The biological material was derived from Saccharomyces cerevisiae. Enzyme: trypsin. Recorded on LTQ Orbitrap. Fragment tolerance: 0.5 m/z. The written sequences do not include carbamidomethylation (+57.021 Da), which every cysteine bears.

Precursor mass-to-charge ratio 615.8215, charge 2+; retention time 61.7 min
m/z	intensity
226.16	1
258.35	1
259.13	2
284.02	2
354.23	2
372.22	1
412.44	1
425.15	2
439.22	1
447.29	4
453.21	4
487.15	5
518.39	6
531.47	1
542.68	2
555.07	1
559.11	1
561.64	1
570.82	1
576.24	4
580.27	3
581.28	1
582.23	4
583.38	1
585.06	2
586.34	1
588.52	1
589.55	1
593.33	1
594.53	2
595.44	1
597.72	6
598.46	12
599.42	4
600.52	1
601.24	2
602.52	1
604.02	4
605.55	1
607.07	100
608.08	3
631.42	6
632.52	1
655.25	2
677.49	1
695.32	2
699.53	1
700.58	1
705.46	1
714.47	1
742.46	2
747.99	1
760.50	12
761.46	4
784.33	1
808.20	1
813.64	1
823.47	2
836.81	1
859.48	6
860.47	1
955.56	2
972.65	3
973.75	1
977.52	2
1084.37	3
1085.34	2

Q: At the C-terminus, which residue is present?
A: Lysine, written K.

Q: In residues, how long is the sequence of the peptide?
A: 10 residues long.

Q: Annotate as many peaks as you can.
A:
| m/z | ion |
|---|---|
| 607.07 | prec-H2O^2 |
| 760.50 | y(6) |
| 518.39 | y(4) |
| 859.48 | y(7) |
| 631.42 | y(5) |
| 447.29 | y(3) |
| 582.23 | b(5)-H2O |
| 761.46 | y(6)+i |
| 453.21 | b(4)-H2O |
| 972.65 | y(8) |
| 354.23 | b(3)-H2O |
| 973.75 | y(8)+i |
| 860.47 | y(7)+i |
| 583.38 | b(5)-H2O+i |
| 632.52 | y(5)+i |

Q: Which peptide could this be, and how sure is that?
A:
#1 EELVEIAYHK: 99%

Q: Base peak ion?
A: Ion prec-H2O^2 is the peak at m/z 607.07: the whole peptide after loss of water.